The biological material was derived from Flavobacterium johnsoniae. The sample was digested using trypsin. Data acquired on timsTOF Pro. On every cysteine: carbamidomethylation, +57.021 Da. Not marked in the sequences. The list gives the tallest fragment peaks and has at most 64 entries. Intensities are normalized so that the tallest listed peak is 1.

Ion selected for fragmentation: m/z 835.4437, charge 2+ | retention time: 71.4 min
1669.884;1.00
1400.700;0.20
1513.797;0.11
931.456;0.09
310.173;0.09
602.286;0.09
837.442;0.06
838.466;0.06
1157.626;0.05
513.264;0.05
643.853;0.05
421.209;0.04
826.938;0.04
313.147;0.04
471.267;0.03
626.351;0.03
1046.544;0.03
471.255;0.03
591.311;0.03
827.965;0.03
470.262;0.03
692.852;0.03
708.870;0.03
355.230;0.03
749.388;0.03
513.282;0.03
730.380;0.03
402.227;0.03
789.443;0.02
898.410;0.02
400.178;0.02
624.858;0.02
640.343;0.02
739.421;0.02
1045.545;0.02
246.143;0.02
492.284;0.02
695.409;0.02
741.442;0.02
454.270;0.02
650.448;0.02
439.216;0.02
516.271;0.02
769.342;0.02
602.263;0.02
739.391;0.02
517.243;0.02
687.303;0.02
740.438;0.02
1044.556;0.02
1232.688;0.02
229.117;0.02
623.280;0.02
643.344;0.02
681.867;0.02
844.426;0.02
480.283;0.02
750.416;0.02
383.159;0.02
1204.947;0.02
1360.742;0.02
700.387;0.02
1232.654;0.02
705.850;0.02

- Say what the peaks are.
  y2 at 310.173; y3 at 439.216; y4 at 602.286; y5 at 730.380; y6 at 844.426; y7 at 931.456; y8 at 1044.556; y9 at 1157.626; y10++ at 643.344; y11 at 1400.700; y12 at 1513.797; b5 at 513.264; b6 at 626.351; b7 at 739.421; y3-H2O at 421.209; parent-NH3++ at 826.938; parent at 1669.884; internal-LDQL at 470.262

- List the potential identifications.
  GVLDQLLSNKYEYK
Conf.: very strong